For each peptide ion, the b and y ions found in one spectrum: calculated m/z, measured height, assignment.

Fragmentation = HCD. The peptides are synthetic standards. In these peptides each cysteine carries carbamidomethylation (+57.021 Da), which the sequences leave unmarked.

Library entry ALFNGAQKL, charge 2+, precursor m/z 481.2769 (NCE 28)
132.102: 8 [y1], 185.128: 38 [b2], 260.197: 15 [y2], 332.197: 6 [b3]
388.255: 6 [y3], 389.216: 12 [y7(2+)], 415.730: 1 [b8(2+)], 445.758: 4 [y8(2+)]
459.293: 5 [y4], 503.261: 1 [b5], 516.314: 30 [y5], 574.298: 2 [b6]
630.357: 49 [y6], 702.357: 2 [b7], 777.425: 100 [y7], 830.452: 3 [b8]
890.509: 4 [y8]

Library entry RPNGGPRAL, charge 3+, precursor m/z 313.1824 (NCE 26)
132.102: 5 [y1], 228.650: 21 [y4(2+)], 254.161: 54 [b2], 359.240: 15 [y3]
368.204: 18 [b3], 425.226: 31 [b4], 456.293: 100 [y4], 482.247: 7 [b5]
513.314: 11 [y5], 570.336: 14 [y6]

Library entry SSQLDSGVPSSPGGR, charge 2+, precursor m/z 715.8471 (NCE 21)
175.071: 1 [b2], 175.119: 1 [y1], 232.140: 1 [y2], 289.162: 1 [y3]
303.130: 4 [b3], 386.215: 10 [y4], 416.214: 6 [b4], 473.247: 3 [y5]
531.241: 6 [b5], 560.279: 1 [y6], 564.786: 1 [y12(2+)], 618.273: 4 [b6]
628.815: 5 [y13(2+)], 657.331: 100 [y7], 672.331: 1 [y14(2+)], 675.294: 5 [b7]
774.363: 47 [b8], 813.421: 8 [y9], 871.416: 1 [b9], 900.453: 8 [y10]
958.448: 1 [b10], 1015.480: 9 [y11], 1045.480: 3 [b11], 1128.564: 4 [y12]
1142.532: 1 [b12], 1199.554: 1 [b13], 1256.575: 1 [b14]

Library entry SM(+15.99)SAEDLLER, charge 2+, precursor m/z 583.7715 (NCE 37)
175.119: 26 [y1], 235.075: 25 [b2], 304.162: 8 [y2], 322.107: 7 [b3]
417.246: 12 [y3], 530.330: 41 [y4], 645.357: 26 [y5], 774.399: 27 [y6]
845.436: 30 [y7], 932.468: 100 [y8]

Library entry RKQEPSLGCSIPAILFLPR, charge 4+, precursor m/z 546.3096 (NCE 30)
175.119: 5 [y1], 272.172: 19 [y2], 323.208: 9 [y5(2+)], 385.256: 27 [y3]
420.240: 3 [b7(2+)], 448.751: 4 [b8(2+)], 451.903: 3 [b12(3+)], 463.795: 41 [y8(2+)]
528.766: 12 [b9(2+)], 532.324: 100 [y4], 542.305: 6 [b4], 572.282: 60 [b10(2+)]
628.824: 62 [b11(2+)], 645.408: 70 [y5], 677.351: 5 [b12(2+)], 712.869: 72 [b13(2+)]
758.492: 27 [y6], 769.411: 36 [b14(2+)], 825.953: 5 [b15(2+)], 829.529: 14 [y7]
926.582: 54 [y8], 1256.642: 5 [b11]

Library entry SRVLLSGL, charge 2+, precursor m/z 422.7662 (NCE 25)
132.102: 60 [y1], 189.123: 73 [y2], 244.140: 4 [b2], 276.155: 29 [y3]
285.192: 1 [b5(2+)], 328.708: 3 [b6(2+)], 343.209: 5 [b3], 357.219: 3 [b7(2+)]
389.239: 5 [y4], 456.293: 33 [b4], 569.377: 80 [b5], 656.409: 83 [b6]
713.430: 100 [b7]

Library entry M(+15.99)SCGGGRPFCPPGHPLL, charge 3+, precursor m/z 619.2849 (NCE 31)
132.102: 3 [y1], 235.075: 42 [b2], 245.186: 14 [y2], 342.239: 97 [y3]
361.639: 3 [b7(2+)], 365.716: 13 [y7(2+)], 395.105: 24 [b3], 479.298: 4 [y4]
536.319: 2 [y5], 563.715: 8 [b10(2+)], 567.792: 3 [y10(2+)], 612.241: 2 [b11(2+)]
633.372: 11 [y6], 660.768: 2 [b12(2+)], 674.353: 8 [y12(2+)], 689.279: 16 [b13(2+)]
702.864: 30 [y13(2+)], 722.271: 2 [b7], 730.425: 65 [y7], 731.375: 100 [y14(2+)]
757.808: 12 [b14(2+)], 811.390: 63 [y15(2+)], 854.906: 36 [y16(2+)], 890.455: 4 [y8]
966.392: 2 [b9], 1126.423: 8 [b10], 1134.576: 6 [y10], 1377.550: 11 [b13]

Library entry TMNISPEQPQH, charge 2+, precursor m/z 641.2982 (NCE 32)
156.077: 25 [y1], 233.095: 46 [b2], 284.135: 3 [y2], 347.138: 63 [b3]
368.175: 4 [y6(2+)], 381.188: 100 [y3], 411.691: 3 [y7(2+)], 460.222: 9 [b4]
509.247: 7 [y4], 525.254: 1 [y9(2+)], 547.254: 5 [b5], 638.289: 5 [y5]
735.342: 79 [y6], 822.374: 75 [y7], 935.458: 12 [y8], 1049.501: 20 [y9]